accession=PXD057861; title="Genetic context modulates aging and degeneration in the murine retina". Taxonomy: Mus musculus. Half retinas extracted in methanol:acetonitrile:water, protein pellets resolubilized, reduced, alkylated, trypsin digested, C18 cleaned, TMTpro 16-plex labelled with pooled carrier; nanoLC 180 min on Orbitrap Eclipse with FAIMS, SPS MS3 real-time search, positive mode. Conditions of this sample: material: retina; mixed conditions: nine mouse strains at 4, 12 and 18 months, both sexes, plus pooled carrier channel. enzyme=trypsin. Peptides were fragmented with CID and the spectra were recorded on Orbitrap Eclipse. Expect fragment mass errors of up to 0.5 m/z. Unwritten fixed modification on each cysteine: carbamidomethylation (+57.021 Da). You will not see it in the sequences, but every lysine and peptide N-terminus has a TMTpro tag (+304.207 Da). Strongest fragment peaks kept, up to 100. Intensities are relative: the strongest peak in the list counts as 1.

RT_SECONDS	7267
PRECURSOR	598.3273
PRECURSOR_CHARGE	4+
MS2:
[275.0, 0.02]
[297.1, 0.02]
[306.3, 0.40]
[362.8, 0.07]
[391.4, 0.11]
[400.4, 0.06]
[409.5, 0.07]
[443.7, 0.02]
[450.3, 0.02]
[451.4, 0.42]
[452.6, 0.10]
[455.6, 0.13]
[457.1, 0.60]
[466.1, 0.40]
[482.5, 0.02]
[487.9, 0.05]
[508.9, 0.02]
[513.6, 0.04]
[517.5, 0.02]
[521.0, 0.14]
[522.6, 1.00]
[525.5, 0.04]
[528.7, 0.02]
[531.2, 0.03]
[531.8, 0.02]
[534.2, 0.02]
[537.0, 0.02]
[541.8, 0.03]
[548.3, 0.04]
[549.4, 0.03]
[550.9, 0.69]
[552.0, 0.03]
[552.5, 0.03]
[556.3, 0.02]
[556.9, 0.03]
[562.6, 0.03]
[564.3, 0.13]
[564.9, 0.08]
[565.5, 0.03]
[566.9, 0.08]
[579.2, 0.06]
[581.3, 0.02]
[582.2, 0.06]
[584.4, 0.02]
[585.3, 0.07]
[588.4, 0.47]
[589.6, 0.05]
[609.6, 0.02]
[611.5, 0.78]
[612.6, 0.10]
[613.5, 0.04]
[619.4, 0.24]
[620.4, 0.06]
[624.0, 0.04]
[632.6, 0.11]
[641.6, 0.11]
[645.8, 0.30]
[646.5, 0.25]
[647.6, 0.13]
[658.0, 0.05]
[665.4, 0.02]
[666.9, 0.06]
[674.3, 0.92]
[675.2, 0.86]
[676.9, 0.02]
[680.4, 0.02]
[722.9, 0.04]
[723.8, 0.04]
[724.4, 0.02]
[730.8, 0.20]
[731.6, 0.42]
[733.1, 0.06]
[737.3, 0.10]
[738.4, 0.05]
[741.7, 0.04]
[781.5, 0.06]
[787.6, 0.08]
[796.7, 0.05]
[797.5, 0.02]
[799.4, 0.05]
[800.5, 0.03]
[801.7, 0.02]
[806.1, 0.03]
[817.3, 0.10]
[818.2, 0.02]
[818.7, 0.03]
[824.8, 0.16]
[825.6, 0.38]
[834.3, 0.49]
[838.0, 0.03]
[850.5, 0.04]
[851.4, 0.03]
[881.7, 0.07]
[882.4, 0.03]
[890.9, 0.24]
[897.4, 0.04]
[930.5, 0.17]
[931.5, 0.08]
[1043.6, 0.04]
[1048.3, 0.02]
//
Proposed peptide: GWAPTLIGYSMQGLCK (0.99)
Modifications: only the fixed ones | Elemental formula: C96[13C]14H174N22[15N]4O28S2 | Precursor error: +0.7 ppm | Bond coverage: 14 of 15 | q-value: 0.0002 | From protein: Solute carrier family 25 member 3 (Slc25a3, Q8VEM8) | Residues: 117-132 | Precursor neutral mass: 2389.280 Da
Peak annotations:
* 451.4 = y1
* 611.5 = y2
* 306.3 = y2++
* 724.4 = y3
* 781.5 = y4
* 391.4 = y4++
* 455.6 = y5++
* 521.0 = y6++
* 564.3 = y7++
* 645.8 = y8++
* 674.3 = y9++
* 730.8 = y10++
* 787.6 = y11++
* 838.0 = y12++
* 548.3 = b2
* 619.4 = b3
* 817.3 = b5
* 930.5 = b6
* 1043.6 = b7
* 550.9 = b8++
* 632.6 = b9++
* 834.3 = b13++
* 890.9 = b14++
* 452.6 = y1 13C
* 612.6 = y2 13C
* 620.4 = b3 13C
* 818.2 = b5 13C
* 931.5 = b6 13C